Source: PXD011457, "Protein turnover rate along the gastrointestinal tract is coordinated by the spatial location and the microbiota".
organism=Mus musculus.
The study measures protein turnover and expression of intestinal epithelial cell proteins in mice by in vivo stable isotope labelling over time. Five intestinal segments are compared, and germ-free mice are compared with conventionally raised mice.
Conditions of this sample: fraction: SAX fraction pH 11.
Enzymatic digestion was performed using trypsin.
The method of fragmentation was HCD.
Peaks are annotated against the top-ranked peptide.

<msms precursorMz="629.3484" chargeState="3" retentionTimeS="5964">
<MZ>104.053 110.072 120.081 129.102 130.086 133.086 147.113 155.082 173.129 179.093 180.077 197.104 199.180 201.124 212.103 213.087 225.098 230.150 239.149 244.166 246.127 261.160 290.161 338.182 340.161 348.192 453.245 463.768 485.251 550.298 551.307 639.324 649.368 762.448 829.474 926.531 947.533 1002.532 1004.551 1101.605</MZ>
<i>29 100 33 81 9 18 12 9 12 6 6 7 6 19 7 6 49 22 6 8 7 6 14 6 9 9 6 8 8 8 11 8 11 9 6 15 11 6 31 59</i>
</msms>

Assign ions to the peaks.
550.298 -> y4, 649.368 -> y5, 762.448 -> y6, 947.533 -> y9, 1004.551 -> y10, 1101.605 -> y11, 551.307 -> y11++, 225.098 -> b2, 338.182 -> b3, 485.251 -> b4, 639.324 -> b6-H2O, 197.104 -> a2, 155.082 -> internal-PG, 173.129 -> internal-SL-CO, 201.124 -> internal-SL, 212.103 -> internal-PGG, 230.150 -> internal-TK, 261.160 -> internal-LF, 340.161 -> internal-PGGGA, 348.192 -> internal-SLF, 453.245 -> internal-PGGGAL, 110.072 -> imm(H), 120.081 -> imm(F)

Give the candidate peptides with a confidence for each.
HSLFATKPGGGALVFREV
Conf.: high, 99%

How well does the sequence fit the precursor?
By calculation the m/z is 629.3476, which means an error of +1.2 ppm.

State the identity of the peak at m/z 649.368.
The identity of the m/z 649.368 peak is y5: the last 5 residues (VFREV), charge 1+.

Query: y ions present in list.
y4, y5, y6, y9, y10 and y11.